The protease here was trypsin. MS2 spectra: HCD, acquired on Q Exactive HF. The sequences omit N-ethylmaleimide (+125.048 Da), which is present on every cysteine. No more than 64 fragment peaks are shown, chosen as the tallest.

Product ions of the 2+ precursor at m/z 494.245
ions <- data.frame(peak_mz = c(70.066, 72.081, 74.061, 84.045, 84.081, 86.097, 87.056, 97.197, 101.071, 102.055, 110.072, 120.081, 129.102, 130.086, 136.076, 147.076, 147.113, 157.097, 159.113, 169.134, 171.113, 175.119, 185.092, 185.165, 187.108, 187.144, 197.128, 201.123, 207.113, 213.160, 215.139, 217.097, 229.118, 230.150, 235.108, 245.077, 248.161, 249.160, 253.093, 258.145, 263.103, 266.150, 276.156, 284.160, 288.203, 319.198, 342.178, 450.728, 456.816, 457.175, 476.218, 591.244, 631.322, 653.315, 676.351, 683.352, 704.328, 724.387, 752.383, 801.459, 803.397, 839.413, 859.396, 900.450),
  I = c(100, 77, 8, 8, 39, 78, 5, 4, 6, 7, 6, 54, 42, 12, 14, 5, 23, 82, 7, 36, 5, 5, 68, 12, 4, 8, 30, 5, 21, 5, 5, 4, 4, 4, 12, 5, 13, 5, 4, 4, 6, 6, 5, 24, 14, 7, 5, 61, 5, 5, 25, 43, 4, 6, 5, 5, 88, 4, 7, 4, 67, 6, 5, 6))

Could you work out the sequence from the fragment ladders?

The neutral mass calculated from the precursor m/z 494.245 and charge 2+ is 986.475 Da.

y series from the C-terminal end, starting value H2O + H+ (19.018):
y1 147.113: +128.095 = K
y2 248.161: +101.048 = T
y3 476.218: +228.057 = C(+125.05)
y4 591.244: +115.026 = D
y5 704.328: +113.084 = L/I
y6 803.397: +99.069 = V
y7 900.450: +97.053 = P
Going from the last y ion to the whole peptide (MH+): 87.03 = S

b fragments, read from the N-terminus, starting with one proton (1.007):
b2 185.092: +184.085 = possibly P + S (order not shown)
b3 284.160: +99.068 = V

Spectrum assigned to SPVIDCTK (calc. 986.474 Da). The masses do not tell L from I, so that choice is not read from the ladders.

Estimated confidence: firm
Interpreted peaks: 147.113 -> y1, 248.161 -> y2, 476.218 -> y3, 591.244 -> y4, 704.328 -> y5, 803.397 -> y6, 900.450 -> y7, 450.728 -> y7^2, 185.092 -> b2, 284.160 -> b3, 129.102 -> y1-H2O, 130.086 -> y1-NH3, 230.150 -> y2-H2O, 266.150 -> b3-H2O, 157.097 -> a2, 169.134 -> PV-CO internal, 185.165 -> VI-CO internal, 197.128 -> PV internal, 201.123 -> ID-CO internal, 213.160 -> VI internal, 229.118 -> ID internal, 457.175 -> IDC internal, 70.066 -> Imm-P, 72.081 -> Imm-V, 74.061 -> Imm-T, 84.081 -> Imm-K-NH3, 86.097 -> Imm-L/I